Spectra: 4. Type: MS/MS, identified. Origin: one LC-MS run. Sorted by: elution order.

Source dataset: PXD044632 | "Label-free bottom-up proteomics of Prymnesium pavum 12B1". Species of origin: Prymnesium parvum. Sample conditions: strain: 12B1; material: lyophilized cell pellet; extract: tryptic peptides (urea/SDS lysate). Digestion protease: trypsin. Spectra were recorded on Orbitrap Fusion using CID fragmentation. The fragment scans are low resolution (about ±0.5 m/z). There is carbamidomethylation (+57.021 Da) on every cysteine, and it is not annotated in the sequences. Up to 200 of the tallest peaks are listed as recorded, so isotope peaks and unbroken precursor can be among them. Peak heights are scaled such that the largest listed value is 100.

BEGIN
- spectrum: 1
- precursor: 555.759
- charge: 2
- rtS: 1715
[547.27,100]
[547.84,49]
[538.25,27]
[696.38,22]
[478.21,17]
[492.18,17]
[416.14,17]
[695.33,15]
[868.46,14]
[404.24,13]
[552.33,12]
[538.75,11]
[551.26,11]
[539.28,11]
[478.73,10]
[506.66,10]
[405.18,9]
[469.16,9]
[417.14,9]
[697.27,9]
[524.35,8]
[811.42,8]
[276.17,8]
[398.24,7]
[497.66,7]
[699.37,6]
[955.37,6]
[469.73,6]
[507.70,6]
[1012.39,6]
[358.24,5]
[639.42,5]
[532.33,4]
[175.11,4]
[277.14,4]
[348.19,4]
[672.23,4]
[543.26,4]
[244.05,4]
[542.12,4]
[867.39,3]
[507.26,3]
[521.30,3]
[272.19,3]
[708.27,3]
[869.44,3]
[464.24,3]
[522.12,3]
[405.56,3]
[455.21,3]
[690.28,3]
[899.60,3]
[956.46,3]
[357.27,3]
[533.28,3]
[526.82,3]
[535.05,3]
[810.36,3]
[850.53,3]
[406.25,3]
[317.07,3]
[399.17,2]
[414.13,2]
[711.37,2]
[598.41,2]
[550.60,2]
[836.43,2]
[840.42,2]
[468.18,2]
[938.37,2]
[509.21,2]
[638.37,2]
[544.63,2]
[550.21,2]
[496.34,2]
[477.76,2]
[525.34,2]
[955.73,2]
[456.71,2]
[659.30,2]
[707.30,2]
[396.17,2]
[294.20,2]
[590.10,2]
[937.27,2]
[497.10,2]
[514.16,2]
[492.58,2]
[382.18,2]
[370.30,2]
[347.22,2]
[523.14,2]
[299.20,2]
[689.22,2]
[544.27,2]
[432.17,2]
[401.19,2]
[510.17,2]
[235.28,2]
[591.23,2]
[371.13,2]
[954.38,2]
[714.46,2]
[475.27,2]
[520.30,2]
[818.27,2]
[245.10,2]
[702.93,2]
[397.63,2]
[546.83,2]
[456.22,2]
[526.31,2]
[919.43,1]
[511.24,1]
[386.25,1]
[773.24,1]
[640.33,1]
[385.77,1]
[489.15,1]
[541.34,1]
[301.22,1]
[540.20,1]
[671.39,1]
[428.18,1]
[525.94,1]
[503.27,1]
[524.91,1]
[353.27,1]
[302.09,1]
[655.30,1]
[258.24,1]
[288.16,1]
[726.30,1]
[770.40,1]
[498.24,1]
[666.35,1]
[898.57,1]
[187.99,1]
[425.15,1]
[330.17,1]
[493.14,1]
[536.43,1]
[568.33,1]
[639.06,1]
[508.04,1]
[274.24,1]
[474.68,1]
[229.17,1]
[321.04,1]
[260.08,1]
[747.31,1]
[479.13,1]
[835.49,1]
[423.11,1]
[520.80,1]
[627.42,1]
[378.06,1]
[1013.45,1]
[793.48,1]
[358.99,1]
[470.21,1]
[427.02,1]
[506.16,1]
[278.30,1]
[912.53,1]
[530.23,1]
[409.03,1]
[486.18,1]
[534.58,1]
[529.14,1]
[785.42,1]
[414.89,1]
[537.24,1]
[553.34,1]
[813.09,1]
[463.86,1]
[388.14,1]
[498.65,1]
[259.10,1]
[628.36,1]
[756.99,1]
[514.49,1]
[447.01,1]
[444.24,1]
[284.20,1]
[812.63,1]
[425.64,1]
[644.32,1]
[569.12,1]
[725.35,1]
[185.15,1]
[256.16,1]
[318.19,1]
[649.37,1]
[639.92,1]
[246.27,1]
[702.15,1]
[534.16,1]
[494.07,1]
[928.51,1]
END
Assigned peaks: 175.11 [y1] | 244.05 [b3] | 276.17 [y2] | 348.19 [y7^2] | 398.24 [b5-18] | 404.24 [y4] | 416.14 [b5] | 455.21 [b6-18] | 478.21 [y10^2] | 542.12 [b7-18] | 551.26 [y5] | 638.37 [y6] | 695.33 [y7] | 810.36 [y8] | 867.39 [y9]
Best candidate: VGSGDGSFGATR
Assignment confidence: confident, 99%
Next best: none found
Bond coverage: 9 of 11
Observed mass: 1109.503 Da

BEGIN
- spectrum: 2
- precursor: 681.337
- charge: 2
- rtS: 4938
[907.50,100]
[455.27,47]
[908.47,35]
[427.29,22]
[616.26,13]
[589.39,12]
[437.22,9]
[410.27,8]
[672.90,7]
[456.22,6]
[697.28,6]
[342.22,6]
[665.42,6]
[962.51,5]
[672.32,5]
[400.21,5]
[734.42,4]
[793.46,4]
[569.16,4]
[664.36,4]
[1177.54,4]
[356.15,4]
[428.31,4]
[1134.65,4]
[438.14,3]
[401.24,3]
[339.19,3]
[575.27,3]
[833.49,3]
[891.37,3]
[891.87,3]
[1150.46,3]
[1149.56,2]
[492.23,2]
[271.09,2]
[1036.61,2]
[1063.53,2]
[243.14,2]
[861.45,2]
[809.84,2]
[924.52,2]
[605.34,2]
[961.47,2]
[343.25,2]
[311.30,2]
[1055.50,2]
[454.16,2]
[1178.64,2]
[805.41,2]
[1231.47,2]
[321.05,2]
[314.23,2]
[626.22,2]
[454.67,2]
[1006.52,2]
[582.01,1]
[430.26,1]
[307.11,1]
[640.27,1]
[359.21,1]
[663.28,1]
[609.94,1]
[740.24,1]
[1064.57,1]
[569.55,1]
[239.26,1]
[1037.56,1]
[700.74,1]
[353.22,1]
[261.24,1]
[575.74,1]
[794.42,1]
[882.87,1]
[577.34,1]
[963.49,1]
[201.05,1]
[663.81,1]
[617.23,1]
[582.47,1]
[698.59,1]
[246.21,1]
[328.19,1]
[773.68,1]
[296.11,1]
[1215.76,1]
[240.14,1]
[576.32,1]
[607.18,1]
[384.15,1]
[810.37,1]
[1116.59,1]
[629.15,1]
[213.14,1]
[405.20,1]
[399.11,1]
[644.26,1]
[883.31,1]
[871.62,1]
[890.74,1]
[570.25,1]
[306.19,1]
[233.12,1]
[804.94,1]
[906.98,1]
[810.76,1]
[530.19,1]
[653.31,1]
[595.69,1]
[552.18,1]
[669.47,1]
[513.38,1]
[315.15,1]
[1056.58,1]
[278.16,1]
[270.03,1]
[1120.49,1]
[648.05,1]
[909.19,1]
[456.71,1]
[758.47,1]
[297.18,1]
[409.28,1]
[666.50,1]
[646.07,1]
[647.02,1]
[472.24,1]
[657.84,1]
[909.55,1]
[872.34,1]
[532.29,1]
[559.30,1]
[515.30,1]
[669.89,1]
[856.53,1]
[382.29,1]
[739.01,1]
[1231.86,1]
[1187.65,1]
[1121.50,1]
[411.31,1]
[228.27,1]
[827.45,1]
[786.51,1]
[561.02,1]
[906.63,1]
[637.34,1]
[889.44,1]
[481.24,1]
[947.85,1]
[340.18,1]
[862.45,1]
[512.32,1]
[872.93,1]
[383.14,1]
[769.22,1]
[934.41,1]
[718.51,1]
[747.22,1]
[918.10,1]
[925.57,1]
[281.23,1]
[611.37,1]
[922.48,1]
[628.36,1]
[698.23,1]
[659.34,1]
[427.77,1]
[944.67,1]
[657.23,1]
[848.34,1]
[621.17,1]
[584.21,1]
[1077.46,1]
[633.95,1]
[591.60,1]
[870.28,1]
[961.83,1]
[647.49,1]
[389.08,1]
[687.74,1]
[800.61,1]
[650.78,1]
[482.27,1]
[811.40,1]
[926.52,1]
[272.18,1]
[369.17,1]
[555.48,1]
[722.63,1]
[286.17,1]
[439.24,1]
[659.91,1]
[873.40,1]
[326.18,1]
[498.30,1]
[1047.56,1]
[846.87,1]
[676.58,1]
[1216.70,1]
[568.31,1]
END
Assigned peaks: 271.09 [a4] | 339.19 [b5-17] | 356.15 [b5] | 427.29 [a6] | 437.22 [b6-18] | 438.14 [y3] | 439.24 [y3 isotope] | 455.27 [b6] | 456.22 [b6 isotope] | 569.16 [y4] | 589.39 [y12^2] | 665.42 [b8] | 666.50 [b8 isotope] | 672.32 [p-18^2] | 697.28 [y6] | 698.23 [y6 isotope] | 793.46 [b10] | 794.42 [b10 isotope] | 907.50 [y8] | 908.47 [y8 isotope] | 1063.53 [y10] | 1064.57 [y10 isotope] | 1177.54 [y12] | 1178.64 [y12 isotope]
Best candidate: ALGGGVPIGAMMCK
Assignment confidence: confident, 99%
Next best: none found
Bond coverage: 7 of 13
Observed mass: 1360.659 Da

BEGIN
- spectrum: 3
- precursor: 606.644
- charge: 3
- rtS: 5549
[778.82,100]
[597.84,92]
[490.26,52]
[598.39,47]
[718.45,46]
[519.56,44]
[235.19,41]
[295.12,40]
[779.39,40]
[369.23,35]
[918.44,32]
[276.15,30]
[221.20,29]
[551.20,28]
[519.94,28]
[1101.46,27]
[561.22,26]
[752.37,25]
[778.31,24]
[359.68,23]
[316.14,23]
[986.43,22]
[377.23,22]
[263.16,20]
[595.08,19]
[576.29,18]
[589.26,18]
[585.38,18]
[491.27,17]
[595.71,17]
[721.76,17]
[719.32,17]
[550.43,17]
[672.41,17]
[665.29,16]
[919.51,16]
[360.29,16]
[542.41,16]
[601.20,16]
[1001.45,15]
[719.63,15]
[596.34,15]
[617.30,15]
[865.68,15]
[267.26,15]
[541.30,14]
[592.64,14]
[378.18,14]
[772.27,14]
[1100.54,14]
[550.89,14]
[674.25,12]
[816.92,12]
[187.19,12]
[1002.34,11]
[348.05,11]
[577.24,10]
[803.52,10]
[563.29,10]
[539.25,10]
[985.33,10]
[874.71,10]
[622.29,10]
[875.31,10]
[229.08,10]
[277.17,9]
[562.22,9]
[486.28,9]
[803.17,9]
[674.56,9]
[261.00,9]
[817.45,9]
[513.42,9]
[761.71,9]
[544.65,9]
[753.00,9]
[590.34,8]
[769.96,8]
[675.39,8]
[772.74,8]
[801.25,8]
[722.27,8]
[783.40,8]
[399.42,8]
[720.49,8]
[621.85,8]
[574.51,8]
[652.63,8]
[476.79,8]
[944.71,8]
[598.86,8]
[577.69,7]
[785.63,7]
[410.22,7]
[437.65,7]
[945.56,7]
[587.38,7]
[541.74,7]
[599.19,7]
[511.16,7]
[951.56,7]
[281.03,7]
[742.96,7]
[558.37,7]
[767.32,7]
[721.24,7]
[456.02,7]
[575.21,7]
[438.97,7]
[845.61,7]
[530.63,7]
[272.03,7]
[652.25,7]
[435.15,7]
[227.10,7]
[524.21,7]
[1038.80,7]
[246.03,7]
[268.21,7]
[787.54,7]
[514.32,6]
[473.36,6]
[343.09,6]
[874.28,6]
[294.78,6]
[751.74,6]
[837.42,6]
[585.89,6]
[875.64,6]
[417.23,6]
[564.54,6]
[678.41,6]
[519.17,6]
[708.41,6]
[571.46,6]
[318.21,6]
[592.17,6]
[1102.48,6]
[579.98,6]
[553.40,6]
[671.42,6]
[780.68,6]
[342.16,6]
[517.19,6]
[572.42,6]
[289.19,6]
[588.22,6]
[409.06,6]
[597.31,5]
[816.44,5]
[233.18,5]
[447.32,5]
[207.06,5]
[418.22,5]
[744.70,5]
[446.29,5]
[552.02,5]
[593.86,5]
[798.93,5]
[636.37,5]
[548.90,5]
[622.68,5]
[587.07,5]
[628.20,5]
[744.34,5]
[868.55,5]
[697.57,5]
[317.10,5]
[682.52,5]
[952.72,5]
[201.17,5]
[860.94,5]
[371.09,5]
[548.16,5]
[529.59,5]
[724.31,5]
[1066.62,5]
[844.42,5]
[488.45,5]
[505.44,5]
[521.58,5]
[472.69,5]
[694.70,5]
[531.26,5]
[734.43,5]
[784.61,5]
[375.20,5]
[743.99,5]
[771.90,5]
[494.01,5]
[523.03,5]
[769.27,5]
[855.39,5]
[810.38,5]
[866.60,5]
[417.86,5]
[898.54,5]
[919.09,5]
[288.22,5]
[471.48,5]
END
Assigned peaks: 187.19 [b2] | 276.15 [y2] | 316.14 [b3] | 377.23 [y3] | 490.26 [y4] | 491.27 [y4 isotope] | 550.89 [b11^2] | 576.29 [b5] | 598.39 [b12-18^2] | 622.29 [y12^2] | 718.45 [y6] | 719.32 [y6 isotope] | 752.37 [y14^2] | 817.45 [y7] | 1001.45 [b10] | 1002.34 [b10 isotope] | 1100.54 [b11]
Best candidate: SVEPYGPDVGVIDITTR
Assignment confidence: confident, 99%
Next best: none found
Bond coverage: 8 of 16
Observed mass: 1816.910 Da

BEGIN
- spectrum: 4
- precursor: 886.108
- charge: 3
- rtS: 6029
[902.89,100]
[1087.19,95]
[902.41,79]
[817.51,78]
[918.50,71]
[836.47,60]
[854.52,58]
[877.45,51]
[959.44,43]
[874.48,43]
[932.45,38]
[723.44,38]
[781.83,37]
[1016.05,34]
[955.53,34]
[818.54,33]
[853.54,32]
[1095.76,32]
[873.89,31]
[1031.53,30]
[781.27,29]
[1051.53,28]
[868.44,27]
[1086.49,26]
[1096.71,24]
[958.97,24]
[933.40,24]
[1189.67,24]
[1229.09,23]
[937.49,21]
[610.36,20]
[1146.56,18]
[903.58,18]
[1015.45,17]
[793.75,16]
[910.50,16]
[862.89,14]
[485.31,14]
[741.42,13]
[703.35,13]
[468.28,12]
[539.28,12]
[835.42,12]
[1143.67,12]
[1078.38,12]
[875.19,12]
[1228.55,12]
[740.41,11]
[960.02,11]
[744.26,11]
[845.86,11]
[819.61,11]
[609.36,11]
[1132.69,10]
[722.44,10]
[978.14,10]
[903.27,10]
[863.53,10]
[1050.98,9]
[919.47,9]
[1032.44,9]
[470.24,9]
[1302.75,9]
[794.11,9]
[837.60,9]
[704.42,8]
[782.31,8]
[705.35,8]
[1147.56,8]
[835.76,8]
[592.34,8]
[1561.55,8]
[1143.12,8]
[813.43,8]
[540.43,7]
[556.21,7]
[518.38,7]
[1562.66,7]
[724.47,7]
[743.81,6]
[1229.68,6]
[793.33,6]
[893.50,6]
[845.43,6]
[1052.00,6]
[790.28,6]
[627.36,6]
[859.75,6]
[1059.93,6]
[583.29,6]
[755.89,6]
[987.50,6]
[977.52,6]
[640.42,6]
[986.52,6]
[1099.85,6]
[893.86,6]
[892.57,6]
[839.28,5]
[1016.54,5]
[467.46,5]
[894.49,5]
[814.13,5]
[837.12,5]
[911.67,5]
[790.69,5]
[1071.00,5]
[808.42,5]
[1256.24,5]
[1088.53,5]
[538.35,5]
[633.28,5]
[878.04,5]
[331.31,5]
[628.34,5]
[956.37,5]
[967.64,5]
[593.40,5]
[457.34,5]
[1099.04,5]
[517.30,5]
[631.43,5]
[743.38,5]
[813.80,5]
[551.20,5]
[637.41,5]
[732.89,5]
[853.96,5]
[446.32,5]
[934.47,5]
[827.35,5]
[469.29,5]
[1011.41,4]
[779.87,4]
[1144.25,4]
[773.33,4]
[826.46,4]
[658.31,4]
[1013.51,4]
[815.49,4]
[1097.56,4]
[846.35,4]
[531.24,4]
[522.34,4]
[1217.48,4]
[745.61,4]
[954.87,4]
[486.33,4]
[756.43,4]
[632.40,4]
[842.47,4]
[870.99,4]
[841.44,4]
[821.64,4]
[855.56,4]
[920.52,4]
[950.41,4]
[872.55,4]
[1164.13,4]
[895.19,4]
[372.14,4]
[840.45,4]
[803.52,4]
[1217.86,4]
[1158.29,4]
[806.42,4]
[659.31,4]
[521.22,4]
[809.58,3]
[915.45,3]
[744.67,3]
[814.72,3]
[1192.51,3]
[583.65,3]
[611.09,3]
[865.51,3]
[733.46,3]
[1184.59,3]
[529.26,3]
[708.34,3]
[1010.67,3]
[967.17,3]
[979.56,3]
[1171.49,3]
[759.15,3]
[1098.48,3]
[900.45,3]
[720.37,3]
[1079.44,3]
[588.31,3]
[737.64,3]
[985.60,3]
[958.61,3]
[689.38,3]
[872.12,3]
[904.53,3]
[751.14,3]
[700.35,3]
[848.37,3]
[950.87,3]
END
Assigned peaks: 331.31 [y3] | 372.14 [b4] | 446.32 [y4] | 468.28 [b5-17] | 469.29 [b5-17 isotope] | 485.31 [b5] | 486.33 [b5 isotope] | 517.30 [y5] | 538.35 [b6-18] | 539.28 [b6-17] | 609.36 [b7-18 or y12^2] | 610.36 [b7-17] | 627.36 [b7] | 703.35 [y7] | 722.44 [b8-18] | 723.44 [b8-17] | 724.47 [b8-17 isotope] | 740.41 [b8] | 781.83 [y15^2] | 836.47 [b9-17 or y16-18^2] | 845.86 [y16^2] | 853.54 [b9] | 862.89 [b18^2] | 873.89 [y17^2] | 892.57 [b10-18] | 902.89 [y18^2] | 910.50 [b10] | 911.67 [b10 isotope] | 932.45 [y9] | 933.40 [y9 isotope] | 959.44 [y19^2] | 967.64 [b11] | 1015.45 [y20^2] | 1031.53 [y10] | 1032.44 [y10 isotope] | 1050.98 [y21^2] | 1086.49 [y22^2] | 1095.76 [b12] | 1096.71 [b12 isotope] | 1146.56 [y11] | 1147.56 [y11 isotope] | 1229.09 [y25^2]
Best candidate: SLGNIAALLGGKPSCADVNDADADALK
Assignment confidence: confident, 99%
Next best: none found
Bond coverage: 17 of 26
Observed mass: 2655.302 Da